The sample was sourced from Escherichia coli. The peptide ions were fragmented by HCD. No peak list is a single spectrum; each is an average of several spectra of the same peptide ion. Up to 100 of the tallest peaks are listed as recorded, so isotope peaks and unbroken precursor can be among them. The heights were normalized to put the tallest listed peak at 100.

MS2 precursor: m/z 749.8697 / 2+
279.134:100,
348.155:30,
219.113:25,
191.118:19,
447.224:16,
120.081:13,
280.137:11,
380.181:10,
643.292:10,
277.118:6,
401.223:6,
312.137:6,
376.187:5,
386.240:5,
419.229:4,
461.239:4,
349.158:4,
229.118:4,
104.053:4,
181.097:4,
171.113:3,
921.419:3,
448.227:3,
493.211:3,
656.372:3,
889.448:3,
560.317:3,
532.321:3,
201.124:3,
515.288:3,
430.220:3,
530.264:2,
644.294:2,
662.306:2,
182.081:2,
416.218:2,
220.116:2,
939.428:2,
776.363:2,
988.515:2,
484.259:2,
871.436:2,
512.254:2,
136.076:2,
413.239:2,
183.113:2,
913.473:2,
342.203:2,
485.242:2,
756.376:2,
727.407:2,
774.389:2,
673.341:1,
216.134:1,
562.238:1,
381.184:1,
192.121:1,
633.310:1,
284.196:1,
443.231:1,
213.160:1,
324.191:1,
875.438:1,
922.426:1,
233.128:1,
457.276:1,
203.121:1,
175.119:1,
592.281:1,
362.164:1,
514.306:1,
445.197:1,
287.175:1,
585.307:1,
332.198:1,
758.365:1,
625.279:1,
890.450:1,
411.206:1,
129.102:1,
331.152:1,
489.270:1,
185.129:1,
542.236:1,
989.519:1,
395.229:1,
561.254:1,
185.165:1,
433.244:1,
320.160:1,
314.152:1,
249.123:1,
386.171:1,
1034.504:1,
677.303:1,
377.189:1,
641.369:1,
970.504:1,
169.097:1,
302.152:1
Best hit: AFEVLPTMVMTPY [99%]
Molecular formula: C70H107N13O19S2 | Backbone bonds with an ion: 9 of 12 | Species: Escherichia coli | Order taken from the database: A1-F2, P6-M8
Marked peaks: M immonium (104.053) | F immonium (120.081) | Y immonium (136.076) | y1 (182.081) | VL-CO internal (185.165) | a2 (191.118) | a2 13C (192.121) | EV-CO internal (201.124) | VL internal (213.160) | b2 (219.113) | b2 13C (220.116) | EV internal (229.118) | FE-CO internal (249.123) | FE internal (277.118) | y2 (279.134) | y2 13C (280.137) | a3 (320.160) | EVL-H2O internal (324.191) | EVL internal (342.203) | b3 (348.155) | b3 13C (349.158) | FEV internal (376.187) | FEV internal 13C (377.189) | y3 (380.181) | y3 13C (381.184) | a4 (419.229) | LPTM internal (443.231) | b4 (447.224) | b4 13C (448.227) | FEVL internal (489.270) | y4-H2O (493.211) | y5-H2O (592.281) | b8-H2O (871.436) | b8 (889.448) | b8 13C (890.450) | y8-H2O (921.419) | y8-H2O 13C (922.426) | y8 (939.428) | b9-H2O (970.504) | b9 (988.515) | b9 13C (989.519) | y9-H2O (1034.504)